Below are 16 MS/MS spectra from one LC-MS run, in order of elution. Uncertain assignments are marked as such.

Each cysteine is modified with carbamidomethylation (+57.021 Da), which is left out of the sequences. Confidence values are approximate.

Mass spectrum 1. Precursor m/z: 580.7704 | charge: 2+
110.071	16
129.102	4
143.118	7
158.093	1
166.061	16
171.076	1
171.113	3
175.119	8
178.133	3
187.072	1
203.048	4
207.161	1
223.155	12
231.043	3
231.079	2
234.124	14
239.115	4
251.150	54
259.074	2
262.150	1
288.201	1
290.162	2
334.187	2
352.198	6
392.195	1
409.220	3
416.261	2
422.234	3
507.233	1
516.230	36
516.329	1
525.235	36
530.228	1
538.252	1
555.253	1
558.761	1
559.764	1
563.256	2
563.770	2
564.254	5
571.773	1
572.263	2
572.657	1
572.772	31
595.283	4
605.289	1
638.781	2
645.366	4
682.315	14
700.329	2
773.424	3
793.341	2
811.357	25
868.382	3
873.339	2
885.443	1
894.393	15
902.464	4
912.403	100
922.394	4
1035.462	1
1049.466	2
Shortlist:
- M[+15.9949]E[-18.0106]EQTQQIR (0.40)
Precursor neutral mass: 1159.526 Da
Annotation: 158.093 [y1-NH3], 175.119 [y1], 231.079 [a2], 259.074 [b2], 288.201 [y2], 416.261 [y3], 572.263 [prec-NH3(2+)], 645.366 [y5], 773.424 [y6], 873.339 [b7], 885.443 [y7-NH3], 902.464 [y7]

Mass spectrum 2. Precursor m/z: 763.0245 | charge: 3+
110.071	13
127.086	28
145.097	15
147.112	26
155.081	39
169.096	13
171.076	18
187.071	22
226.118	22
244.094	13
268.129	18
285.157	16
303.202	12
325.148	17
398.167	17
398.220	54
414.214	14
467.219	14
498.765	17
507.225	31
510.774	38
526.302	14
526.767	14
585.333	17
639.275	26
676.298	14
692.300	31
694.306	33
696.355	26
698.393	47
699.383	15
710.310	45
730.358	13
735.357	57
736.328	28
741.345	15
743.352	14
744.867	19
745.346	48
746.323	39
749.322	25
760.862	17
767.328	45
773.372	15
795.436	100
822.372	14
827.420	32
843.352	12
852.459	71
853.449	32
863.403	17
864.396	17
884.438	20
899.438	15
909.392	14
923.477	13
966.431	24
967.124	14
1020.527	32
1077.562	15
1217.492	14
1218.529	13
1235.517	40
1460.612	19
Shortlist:
- GEGGPP[+15.9949]GAAGP[+15.9949]P[+15.9949]GGSGP[+15.9949]AGPP[+15.9949]GPQGVK (0.40)
Precursor neutral mass: 2286.052 Da
Annotation: 147.112 [y1], 187.071 [b2], 226.118 [int AGP], 244.094 [b3], 268.129 [int GPP[+15.9949]], 285.157 [int QGV], 303.202 [y3], 325.148 [int GGPP[+15.9949]], 398.167 [b5], 398.220 [y8(2+)], 585.333 [y6], 639.275 [b8], 692.300 [b9-H2O], 698.393 [y7], 710.310 [b9], 749.322 [b10-H2O], 760.862 [y17(2+)], 767.328 [b10], 795.436 [y8], 852.459 [y9]

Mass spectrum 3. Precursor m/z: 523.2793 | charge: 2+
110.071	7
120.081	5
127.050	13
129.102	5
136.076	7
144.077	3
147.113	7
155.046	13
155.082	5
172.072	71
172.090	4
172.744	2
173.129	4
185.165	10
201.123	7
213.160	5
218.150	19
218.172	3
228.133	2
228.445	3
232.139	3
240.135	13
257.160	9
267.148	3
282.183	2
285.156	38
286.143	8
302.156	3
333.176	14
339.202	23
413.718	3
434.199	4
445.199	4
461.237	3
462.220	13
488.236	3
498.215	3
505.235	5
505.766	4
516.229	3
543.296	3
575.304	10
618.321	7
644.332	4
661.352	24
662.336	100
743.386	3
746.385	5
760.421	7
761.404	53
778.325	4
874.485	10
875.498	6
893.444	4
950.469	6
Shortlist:
- GNLVSIEN[+0.9840]AK (0.99)
Precursor neutral mass: 1044.544 Da
Annotation: 129.102 [y1-H2O], 144.077 [a2], 147.113 [y1], 155.046 [b2-NH3], 172.072 [b2], 185.165 [int LV-CO], 201.123 [y2-NH3], 213.160 [int LV], 218.150 [y2], 228.133 [int NL], 257.160 [a3], 267.148 [b3-H2O], 285.156 [b3], 333.176 [y3], 462.220 [y4], 575.304 [y5], 662.336 [y6], 743.386 [y7-H2O], 761.404 [y7], 874.485 [y8]

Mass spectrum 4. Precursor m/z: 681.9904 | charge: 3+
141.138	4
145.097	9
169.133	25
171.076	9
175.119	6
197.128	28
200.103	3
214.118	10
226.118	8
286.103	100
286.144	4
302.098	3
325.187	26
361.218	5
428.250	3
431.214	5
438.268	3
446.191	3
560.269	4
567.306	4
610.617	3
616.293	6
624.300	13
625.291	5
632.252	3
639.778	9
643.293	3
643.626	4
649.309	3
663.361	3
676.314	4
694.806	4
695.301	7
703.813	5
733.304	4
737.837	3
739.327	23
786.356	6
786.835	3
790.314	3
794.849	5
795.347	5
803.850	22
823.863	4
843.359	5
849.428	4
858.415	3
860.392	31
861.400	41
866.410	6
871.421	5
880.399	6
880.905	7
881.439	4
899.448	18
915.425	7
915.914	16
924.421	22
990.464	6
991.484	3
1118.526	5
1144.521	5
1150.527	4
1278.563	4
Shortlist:
- [+26.0157]-VAQLEAQCQEPCKDSVR (0.85)
Precursor neutral mass: 2042.949 Da
Annotation: 169.133 [a2], 175.119 [y1], 197.128 [b2], 200.103 [int AQ], 325.187 [b3], 361.218 [y3], 431.214 [y7(2+)], 438.268 [b4], 567.306 [b5], 639.778 [y10(2+)], 676.314 [prec-NH3(3+)], 694.806 [y11-H2O(2+)], 695.301 [y11-NH3(2+)], 703.813 [y11(2+)], 739.327 [y12(2+)], 794.849 [y13-H2O(2+)], 795.347 [y13-NH3(2+)], 803.850 [y13(2+)], 860.392 [y14(2+)], 915.425 [y15-H2O(2+)], 915.914 [y15-NH3(2+)], 924.421 [y15(2+)], 990.464 [y8], 1118.526 [y9], 1278.563 [y10]

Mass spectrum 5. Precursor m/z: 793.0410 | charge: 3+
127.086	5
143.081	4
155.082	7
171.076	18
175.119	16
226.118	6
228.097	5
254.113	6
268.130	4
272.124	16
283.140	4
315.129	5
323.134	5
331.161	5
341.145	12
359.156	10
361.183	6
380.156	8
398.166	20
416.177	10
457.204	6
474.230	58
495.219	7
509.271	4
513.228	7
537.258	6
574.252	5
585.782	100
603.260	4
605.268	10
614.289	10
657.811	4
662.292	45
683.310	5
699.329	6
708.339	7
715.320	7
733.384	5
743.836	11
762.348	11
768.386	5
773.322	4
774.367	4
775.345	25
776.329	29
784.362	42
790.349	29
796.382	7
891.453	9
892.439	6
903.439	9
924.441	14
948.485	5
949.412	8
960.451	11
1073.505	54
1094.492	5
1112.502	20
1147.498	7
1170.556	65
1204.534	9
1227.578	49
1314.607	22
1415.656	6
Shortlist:
- TGP[+15.9949]P[+15.9949]GPPGVVGPQGPTGETGPM[+15.9949]GER (0.10)
- TGP[+15.9949]PGPP[+15.9949]GVVGPQGPTGETGPM[+15.9949]GER (0.10)
- TGP[+15.9949]P[+15.9949]GPPGVVGPQGPTGETGP[+15.9949]MGER (0.05)
- TGP[+15.9949]PGPP[+15.9949]GVVGPQGPTGETGP[+15.9949]MGER (0.05)
These differ only in where the modification sits.
Precursor neutral mass: 2376.101 Da
Annotation for the first candidate: 175.119 [y1], 254.113 [b3-H2O], 268.130 [int P[+15.9949]GP], 272.124 [b3], 283.140 [int GPQ], 323.134 [y6-NH3(2+)], 341.145 [int GP[+15.9949]P[+15.9949]G], 361.183 [y3], 574.252 [y11(2+)], 605.268 [y5], 662.292 [y6], 715.320 [y14(2+)], 743.836 [y15(2+)], 774.367 [b9-H2O], 784.362 [y16-H2O(2+)], 891.453 [b10], 948.485 [b11], 949.412 [y9], 1147.498 [y11], 1204.534 [y12]

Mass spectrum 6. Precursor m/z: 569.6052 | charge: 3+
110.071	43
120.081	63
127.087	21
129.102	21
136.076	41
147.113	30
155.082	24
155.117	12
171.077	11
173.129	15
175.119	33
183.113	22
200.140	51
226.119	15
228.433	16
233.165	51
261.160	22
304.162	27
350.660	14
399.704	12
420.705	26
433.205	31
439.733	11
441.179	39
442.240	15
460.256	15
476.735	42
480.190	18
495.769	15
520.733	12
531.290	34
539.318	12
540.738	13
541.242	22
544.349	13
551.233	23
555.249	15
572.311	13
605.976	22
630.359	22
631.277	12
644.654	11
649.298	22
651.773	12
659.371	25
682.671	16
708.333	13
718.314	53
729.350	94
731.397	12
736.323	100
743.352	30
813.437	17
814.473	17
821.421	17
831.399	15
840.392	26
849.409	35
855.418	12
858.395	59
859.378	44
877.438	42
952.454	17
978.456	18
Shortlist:
- ERDFTSLENT[-18.0106]VEER (0.85)
Precursor neutral mass: 1705.794 Da
Annotation: 120.081 [F immonium], 175.119 [y1], 304.162 [y2], 433.205 [y3], 631.277 [b5-H2O], 649.298 [b5], 708.333 [a6], 718.314 [b6-H2O], 729.350 [y6], 736.323 [b6], 821.421 [a7], 831.399 [b7-H2O], 840.392 [y7-H2O], 849.409 [b7], 858.395 [y7], 978.456 [b8]

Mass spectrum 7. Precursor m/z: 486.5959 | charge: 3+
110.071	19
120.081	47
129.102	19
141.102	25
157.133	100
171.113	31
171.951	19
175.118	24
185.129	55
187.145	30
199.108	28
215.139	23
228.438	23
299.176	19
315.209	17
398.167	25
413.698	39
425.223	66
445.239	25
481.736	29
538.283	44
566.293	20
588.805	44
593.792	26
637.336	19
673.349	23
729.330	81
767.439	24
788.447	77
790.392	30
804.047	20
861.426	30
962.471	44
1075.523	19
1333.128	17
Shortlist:
- LAPTLTASHYLDR (0.99)
Precursor neutral mass: 1456.766 Da
Annotation: 110.071 [H immonium], 157.133 [a2], 175.118 [y1], 185.129 [b2], 425.223 [y11(3+)], 481.736 [y8(2+)], 538.283 [y9(2+)], 566.293 [y4], 588.805 [y10(2+)], 637.336 [y11(2+)], 790.392 [y6], 861.426 [y7], 962.471 [y8]

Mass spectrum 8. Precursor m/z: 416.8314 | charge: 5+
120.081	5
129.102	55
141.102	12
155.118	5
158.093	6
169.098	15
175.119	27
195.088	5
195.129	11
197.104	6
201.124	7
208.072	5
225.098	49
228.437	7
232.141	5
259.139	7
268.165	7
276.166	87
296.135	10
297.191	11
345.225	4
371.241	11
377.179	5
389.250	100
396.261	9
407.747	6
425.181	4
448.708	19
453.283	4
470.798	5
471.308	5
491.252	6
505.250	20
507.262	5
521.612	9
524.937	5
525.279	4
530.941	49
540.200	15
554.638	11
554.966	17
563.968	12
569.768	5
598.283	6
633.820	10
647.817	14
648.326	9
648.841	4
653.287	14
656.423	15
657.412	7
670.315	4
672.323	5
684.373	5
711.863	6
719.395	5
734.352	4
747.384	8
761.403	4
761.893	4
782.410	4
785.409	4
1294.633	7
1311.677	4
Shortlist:
- SHAEDLKDLEGVKPAVLTR picked at isotope +2 (0.99)
Precursor neutral mass: 2079.121 Da (M+2 peak)
Annotation: 141.102 [int PA-CO], 158.093 [y1-NH3], 169.098 [int PA], 175.119 [y1], 195.129 [y3(2+)], 197.104 [a2], 225.098 [b2], 259.139 [y2-NH3], 268.165 [int PAV], 276.166 [y2], 296.135 [b3], 297.191 [int KPA], 371.241 [y3-H2O], 389.250 [y3], 396.261 [int VKPA], 425.181 [b4], 448.708 [b8(2+)], 470.798 [y9(2+)], 505.250 [b9(2+)], 507.262 [b14(3+)], 530.941 [b15(3+)], 540.200 [b5], 563.968 [b16(3+)], 569.768 [b10(2+)], 598.283 [b11(2+)], 647.817 [b12(2+)], 653.287 [b6], 711.863 [b13(2+)], 1294.633 [b12]

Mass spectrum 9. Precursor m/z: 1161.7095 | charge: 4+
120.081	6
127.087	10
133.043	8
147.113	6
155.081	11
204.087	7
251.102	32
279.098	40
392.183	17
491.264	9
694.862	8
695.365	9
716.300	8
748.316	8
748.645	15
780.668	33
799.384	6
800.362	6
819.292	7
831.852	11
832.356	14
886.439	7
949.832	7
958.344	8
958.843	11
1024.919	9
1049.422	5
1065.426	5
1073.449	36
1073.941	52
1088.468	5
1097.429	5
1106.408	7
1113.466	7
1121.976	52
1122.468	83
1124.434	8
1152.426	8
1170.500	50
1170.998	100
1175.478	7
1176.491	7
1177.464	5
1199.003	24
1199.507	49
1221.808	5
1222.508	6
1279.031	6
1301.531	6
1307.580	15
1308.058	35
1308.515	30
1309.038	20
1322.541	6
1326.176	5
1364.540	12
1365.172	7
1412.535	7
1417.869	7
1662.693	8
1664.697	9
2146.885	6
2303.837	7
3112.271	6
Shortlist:
- DYLCDGQEDCRDGSDELGCGPPPPCEPNEFSCENGHCALK picked at isotope +2 (0.90)
Precursor neutral mass: 4642.809 Da (M+2 peak)
Annotation: 120.081 [F immonium], 133.043 [C(cam) immonium], 147.113 [y1], 251.102 [a2], 279.098 [b2], 392.183 [b3], 491.264 [y4], 748.316 [y19(3+)], 748.645 [y19(3+) M+1], 780.668 [y20(3+)], 799.384 [y7], 831.852 [y14(2+)], 832.356 [y14(2+) M+1], 949.832 [b16-NH3(2+)], 958.344 [b16(2+)], 958.843 [b16(2+) M+1], 1024.919 [y17(2+)], 1073.449 [y18(2+)], 1073.941 [y18(2+) M+1], 1088.468 [y9], 1113.466 [y19-NH3(2+)], 1121.976 [y19(2+)], 1122.468 [y19(2+) M+1], 1170.500 [y20(2+)], 1170.998 [y20(2+) M+1], 1175.478 [y10], 1176.491 [y10 M+1], 1199.003 [y21(2+)], 1199.507 [y21(2+) M+1], 1279.031 [y22(2+)], 1322.541 [y11], 1412.535 [b11], 1662.693 [y14]

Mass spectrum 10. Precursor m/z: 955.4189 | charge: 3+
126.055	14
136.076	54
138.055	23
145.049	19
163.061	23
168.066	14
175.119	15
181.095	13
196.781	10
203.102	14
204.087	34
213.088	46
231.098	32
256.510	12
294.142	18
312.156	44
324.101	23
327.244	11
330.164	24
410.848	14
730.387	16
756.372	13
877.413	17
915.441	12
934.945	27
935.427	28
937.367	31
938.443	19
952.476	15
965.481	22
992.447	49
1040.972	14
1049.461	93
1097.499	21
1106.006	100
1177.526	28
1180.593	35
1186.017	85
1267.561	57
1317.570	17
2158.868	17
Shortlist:
- ETVYCLNDDDETEVSKEDTIQGFR picked at isotope +1 (0.90)
Precursor neutral mass: 2863.235 Da (M+1 peak)
Annotation: 136.076 [Y immonium], 175.119 [y1], 203.102 [a2], 213.088 [b2-H2O], 231.098 [b2], 312.156 [b3-H2O], 324.101 [int YC], 330.164 [b3], 877.413 [y15(2+)], 934.945 [y16(2+)], 965.481 [y8], 992.447 [y17(2+)], 1049.461 [y18(2+)], 1097.499 [y19-NH3(2+)], 1106.006 [y19(2+)], 1177.526 [y20-NH3(2+)], 1180.593 [y10], 1186.017 [y20(2+)], 1267.561 [y21(2+)]

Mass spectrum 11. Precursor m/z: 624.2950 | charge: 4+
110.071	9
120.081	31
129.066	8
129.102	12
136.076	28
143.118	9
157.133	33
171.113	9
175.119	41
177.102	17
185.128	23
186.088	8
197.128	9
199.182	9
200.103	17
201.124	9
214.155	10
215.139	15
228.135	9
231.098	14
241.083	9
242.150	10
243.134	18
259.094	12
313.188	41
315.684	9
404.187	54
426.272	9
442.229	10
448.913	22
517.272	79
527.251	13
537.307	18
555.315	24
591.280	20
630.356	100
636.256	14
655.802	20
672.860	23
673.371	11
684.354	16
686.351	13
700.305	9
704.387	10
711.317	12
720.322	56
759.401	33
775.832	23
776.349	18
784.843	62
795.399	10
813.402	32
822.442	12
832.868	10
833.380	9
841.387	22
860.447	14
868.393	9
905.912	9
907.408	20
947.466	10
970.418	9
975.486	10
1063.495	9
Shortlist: no reliable match
Precursor neutral mass: 2493.151 Da

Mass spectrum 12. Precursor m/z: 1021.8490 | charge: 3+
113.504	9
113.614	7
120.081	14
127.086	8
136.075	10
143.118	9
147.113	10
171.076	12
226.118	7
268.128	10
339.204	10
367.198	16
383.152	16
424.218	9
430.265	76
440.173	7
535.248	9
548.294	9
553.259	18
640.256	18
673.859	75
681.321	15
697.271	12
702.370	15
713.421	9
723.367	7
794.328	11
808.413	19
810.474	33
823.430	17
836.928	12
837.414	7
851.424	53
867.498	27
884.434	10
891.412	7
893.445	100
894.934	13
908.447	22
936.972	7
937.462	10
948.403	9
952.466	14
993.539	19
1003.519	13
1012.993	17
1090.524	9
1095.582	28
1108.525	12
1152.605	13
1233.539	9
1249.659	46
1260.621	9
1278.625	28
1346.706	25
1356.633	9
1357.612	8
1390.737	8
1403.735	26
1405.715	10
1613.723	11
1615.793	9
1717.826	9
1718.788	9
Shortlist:
- GIP[+15.9949]GPVGEQGLP[+15.9949]GSP[+15.9949]GPDGPPGPMGPP[+15.9949]GLP[+15.9949]GLK (0.35)
Precursor neutral mass: 3062.525 Da
Annotation: 143.118 [a2], 147.113 [y1], 171.076 [int P[+15.9949]G], 268.128 [int P[+15.9949]GP], 367.198 [int P[+15.9949]GPV], 424.218 [int P[+15.9949]GPVG], 430.265 [y4], 548.294 [y11(2+)], 553.259 [int P[+15.9949]GPVGE], 673.859 [y14(2+)], 702.370 [y15(2+)], 713.421 [y7], 723.367 [b8], 808.413 [y17(2+)], 810.474 [y8], 823.430 [a9], 836.928 [y18(2+)], 851.424 [b9], 867.498 [y9], 884.434 [y19-H2O(2+)], 891.412 [b10-NH3], 893.445 [y19(2+)], 908.447 [b10], 936.972 [y20(2+)], 1003.519 [b11-H2O], 1012.993 [y22-H2O(2+)], 1095.582 [y11], 1152.605 [y12], 1249.659 [y13], 1260.621 [b14-H2O], 1278.625 [b14], 1346.706 [y14], 1403.735 [y15], 1615.793 [y17], 1717.826 [b19]

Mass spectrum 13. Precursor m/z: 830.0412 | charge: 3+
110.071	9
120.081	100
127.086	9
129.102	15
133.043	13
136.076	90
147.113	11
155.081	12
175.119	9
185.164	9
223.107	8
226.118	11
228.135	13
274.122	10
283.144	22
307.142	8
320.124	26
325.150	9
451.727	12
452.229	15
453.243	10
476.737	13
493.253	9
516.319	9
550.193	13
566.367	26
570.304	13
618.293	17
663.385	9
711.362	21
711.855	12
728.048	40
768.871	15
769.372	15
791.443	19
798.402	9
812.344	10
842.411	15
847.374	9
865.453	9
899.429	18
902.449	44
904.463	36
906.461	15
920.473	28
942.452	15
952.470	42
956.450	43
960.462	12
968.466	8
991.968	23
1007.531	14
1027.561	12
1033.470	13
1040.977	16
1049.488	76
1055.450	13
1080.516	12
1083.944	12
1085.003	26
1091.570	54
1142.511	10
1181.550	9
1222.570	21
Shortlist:
- GDFAN[+0.9840]ANNFDNTFGQVSEDLRR (0.90)
Precursor neutral mass: 2487.102 Da
Annotation: 120.081 [F immonium], 175.119 [y1], 320.124 [b3], 493.253 [y8-NH3(2+)], 711.362 [y12(2+)], 768.871 [y13(2+)], 769.372 [y13(2+) M+1], 842.411 [y14(2+)], 899.429 [y15(2+)], 956.450 [y16(2+)], 991.968 [y17(2+)], 1040.977 [y18-NH3(2+)], 1049.488 [y18(2+)], 1085.003 [y19(2+)]

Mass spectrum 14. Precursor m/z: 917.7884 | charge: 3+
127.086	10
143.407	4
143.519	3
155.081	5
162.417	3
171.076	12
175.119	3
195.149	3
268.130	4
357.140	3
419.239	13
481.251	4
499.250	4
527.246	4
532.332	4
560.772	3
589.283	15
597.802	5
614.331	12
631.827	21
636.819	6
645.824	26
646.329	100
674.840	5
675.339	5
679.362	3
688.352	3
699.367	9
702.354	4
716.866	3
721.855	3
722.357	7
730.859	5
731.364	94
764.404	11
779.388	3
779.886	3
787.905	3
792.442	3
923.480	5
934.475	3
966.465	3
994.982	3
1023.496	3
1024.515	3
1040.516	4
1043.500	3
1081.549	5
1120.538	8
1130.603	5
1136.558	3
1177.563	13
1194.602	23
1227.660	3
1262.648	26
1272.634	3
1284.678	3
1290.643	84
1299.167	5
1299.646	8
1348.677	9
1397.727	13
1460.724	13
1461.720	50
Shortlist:
- GPP[+15.9949]GRP[+15.9949]GLP[+15.9949]GADGLP[+15.9949]GPP[+15.9949]GTMLM[+15.9949]LPFR (0.65)
- GP[+15.9949]PGRP[+15.9949]GLP[+15.9949]GADGLP[+15.9949]GPP[+15.9949]GTMLM[+15.9949]LPFR (0.05)
These differ only in where the modification sits.
Precursor neutral mass: 2750.343 Da
Annotation for the first candidate: 127.086 [a2], 155.081 [b2], 171.076 [int P[+15.9949]G], 175.119 [y1], 268.130 [b3], 357.140 [int P[+15.9949]GAD], 419.239 [y3], 481.251 [b5], 527.246 [int P[+15.9949]GADGL], 560.772 [b12(2+)], 589.283 [b13(2+)], 597.802 [y10(2+)], 614.331 [y11-CH4SO(2+)], 636.819 [b14-H2O(2+)], 645.824 [b14(2+)], 646.329 [y11(2+)], 674.840 [y12(2+)], 675.339 [y12(2+) M+1], 679.362 [y5], 699.367 [y13-CH4SO(2+)], 702.354 [b15(2+)], 721.855 [b16-H2O(2+)], 730.859 [b16(2+)], 731.364 [y13(2+)], 764.404 [b8], 779.388 [b17(2+)], 779.886 [b17(2+) M+1], 787.905 [y14(2+)], 792.442 [y6], 923.480 [y7], 934.475 [b10], 1081.549 [y9], 1120.538 [b12], 1130.603 [y10-CH4SO], 1177.563 [b13], 1194.602 [y10], 1227.660 [y11-CH4SO], 1262.648 [a14], 1272.634 [b14-H2O], 1284.678 [y12-CH4SO], 1290.643 [b14], 1348.677 [y12], 1397.727 [y13-CH4SO], 1460.724 [b16], 1461.720 [y13]

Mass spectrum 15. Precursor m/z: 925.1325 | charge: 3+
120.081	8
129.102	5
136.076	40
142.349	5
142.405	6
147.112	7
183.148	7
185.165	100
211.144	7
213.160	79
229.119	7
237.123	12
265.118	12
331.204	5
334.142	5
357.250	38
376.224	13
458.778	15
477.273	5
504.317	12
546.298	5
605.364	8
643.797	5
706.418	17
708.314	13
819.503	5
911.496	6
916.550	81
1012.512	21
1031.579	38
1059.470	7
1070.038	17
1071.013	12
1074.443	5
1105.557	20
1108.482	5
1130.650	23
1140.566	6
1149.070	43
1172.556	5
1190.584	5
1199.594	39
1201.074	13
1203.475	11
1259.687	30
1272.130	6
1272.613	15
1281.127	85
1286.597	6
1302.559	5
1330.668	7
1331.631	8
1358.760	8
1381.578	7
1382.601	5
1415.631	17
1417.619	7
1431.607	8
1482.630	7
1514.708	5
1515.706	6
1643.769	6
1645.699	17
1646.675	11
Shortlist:
- IVYTSADGTEINEVEVDPITTFPLK, carrying a sodium ion in place of a proton (+21.982 Da) at an undetermined site (0.90)
Precursor neutral mass: 2772.376 Da
Annotation: 120.081 [F immonium], 129.102 [y1-H2O], 136.076 [Y immonium], 147.112 [y1], 183.148 [int PI-CO], 185.165 [a2], 211.144 [int PI], 213.160 [b2], 229.119 [int EV], 237.123 [int YT-CO], 265.118 [int YT], 357.250 [y3], 376.224 [b3], 458.778 [y8(2+)], 477.273 [b4], 504.317 [y4], 546.298 [b5-H2O], 605.364 [y5], 706.418 [y6], 819.503 [y7], 916.550 [y8], 1012.512 [y18(2+)], 1031.579 [y9], 1059.470 [b10], 1070.038 [y19(2+)], 1105.557 [y20(2+)], 1130.650 [y10], 1140.566 [y21-NH3(2+)], 1149.070 [y21(2+)], 1172.556 [b11], 1190.584 [y22-H2O(2+)], 1199.594 [y22(2+)], 1259.687 [y11], 1272.130 [y23-H2O(2+)], 1272.613 [y23-NH3(2+)], 1281.127 [y23(2+)], 1286.597 [b12], 1330.668 [y24(2+)], 1358.760 [y12], 1415.631 [b13], 1514.708 [b14], 1515.706 [b14 M+1], 1643.769 [b15]

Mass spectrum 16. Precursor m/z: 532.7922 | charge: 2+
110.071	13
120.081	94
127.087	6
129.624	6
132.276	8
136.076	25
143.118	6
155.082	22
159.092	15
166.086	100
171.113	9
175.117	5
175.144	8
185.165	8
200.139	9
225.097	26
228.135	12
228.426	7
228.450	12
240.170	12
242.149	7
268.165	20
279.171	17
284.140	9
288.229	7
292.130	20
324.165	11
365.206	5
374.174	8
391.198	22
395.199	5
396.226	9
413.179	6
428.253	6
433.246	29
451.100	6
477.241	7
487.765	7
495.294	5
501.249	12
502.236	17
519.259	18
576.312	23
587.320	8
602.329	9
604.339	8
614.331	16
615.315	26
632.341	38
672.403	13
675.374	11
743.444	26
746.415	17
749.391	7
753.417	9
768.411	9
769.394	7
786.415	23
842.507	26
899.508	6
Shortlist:
- QVYQLPGLF (0.99)
Precursor neutral mass: 1063.570 Da
Annotation: 120.081 [F immonium], 127.087 [int PG-CO], 136.076 [Y immonium], 143.118 [int GL-CO], 155.082 [int PG], 166.086 [y1], 171.113 [int GL], 200.139 [a2], 228.135 [b2], 242.149 [int QL], 268.165 [int LPG], 279.171 [y2], 292.130 [int YQ], 374.174 [b3-NH3], 391.198 [b3], 396.226 [int QLPG], 433.246 [y4], 501.249 [b4-H2O], 502.236 [b4-NH3], 519.259 [b4], 614.331 [b5-H2O], 615.315 [b5-NH3], 632.341 [b5], 768.411 [b7-H2O], 769.394 [b7-NH3], 786.415 [b7], 899.508 [b8]

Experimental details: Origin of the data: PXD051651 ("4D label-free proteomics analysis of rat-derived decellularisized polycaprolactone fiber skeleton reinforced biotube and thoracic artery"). Origin (species): Rattus norvegicus. Recorded for this sample: material: decellularized polycaprolactone fiber reinforced biotube. Proteins were subjected to digestion with trypsin. Data were collected with HCD fragmentation on Orbitrap Fusion.